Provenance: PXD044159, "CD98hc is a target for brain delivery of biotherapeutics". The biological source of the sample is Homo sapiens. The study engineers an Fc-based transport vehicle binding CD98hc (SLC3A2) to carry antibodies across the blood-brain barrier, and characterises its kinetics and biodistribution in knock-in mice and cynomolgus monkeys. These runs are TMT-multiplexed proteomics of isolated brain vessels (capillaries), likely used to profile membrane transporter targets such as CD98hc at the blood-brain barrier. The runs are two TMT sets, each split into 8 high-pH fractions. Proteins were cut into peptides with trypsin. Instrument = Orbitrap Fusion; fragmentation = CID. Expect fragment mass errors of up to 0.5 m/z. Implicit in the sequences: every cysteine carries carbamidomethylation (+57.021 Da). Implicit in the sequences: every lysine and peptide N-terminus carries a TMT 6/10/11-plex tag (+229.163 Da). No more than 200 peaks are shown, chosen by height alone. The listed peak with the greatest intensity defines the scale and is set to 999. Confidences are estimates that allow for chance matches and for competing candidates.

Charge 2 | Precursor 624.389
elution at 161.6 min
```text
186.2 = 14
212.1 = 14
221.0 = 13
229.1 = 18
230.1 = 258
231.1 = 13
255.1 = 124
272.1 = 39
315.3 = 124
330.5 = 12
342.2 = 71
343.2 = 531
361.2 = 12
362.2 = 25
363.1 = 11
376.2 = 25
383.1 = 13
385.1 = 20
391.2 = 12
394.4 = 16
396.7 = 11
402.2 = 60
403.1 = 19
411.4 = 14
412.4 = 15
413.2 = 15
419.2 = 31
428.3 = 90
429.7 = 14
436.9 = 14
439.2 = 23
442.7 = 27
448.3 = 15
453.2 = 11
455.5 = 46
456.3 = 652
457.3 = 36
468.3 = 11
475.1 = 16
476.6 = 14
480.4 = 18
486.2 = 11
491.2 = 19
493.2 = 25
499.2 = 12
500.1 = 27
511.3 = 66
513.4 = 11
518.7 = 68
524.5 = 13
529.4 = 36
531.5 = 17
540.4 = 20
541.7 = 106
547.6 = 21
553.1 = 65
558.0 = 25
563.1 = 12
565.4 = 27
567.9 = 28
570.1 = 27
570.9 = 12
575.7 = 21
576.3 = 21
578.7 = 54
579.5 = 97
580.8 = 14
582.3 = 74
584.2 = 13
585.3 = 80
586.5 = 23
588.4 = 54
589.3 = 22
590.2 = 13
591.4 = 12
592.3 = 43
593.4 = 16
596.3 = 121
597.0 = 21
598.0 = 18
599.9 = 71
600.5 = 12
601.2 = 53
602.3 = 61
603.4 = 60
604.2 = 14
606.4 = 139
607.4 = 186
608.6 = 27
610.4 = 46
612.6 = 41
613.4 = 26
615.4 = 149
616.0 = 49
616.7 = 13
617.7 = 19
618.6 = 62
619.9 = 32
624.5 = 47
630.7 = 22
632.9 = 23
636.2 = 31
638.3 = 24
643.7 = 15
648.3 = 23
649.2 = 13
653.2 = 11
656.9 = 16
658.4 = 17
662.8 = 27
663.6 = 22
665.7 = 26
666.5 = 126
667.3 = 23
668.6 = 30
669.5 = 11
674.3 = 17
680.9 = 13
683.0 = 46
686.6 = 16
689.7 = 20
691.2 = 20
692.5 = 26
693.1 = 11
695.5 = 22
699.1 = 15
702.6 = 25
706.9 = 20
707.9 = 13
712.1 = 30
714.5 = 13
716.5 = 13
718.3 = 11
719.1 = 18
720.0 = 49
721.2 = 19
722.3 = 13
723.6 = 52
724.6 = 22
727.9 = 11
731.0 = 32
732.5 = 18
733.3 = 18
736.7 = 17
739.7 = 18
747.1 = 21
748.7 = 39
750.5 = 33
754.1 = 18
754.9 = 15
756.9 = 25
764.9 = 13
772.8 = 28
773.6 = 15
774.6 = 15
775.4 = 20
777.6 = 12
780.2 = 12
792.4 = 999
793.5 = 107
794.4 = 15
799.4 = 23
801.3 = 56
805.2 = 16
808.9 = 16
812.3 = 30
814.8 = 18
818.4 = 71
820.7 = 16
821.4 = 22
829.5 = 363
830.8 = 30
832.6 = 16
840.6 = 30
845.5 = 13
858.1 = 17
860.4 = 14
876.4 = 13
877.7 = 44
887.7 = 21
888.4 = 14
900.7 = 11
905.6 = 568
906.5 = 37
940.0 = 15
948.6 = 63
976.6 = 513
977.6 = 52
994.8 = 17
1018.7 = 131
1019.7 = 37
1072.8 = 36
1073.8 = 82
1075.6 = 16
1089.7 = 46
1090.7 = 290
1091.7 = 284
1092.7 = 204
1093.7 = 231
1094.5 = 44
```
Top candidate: LLPLYFPR
Assignment confidence: 0.99
Mods: only the fixed ones | Molecular formula: C60[13C]4H99N12[15N]O12 | Bonds covered: 6 of 7 | Protein match: Ganglioside-induced differentiation-associated protein 2 (GDAP2, Q9NXN4) | Species: Homo sapiens | Precursor neutral mass: 1246.763 Da | Order taken from the database: P3-L4
Annotation: 315.3: a1; 343.2: b1; 419.2: y3; 428.3: a2; 456.3: b2; 457.3: b2 isotope; 582.3: y4; 615.4: prec-H2O++; 666.5: b4; 792.4: y6; 793.5: y6 isotope; 829.5: b5; 905.6: y7; 906.5: y7 isotope; 976.6: b6; 977.6: b6 isotope; 1073.8: b7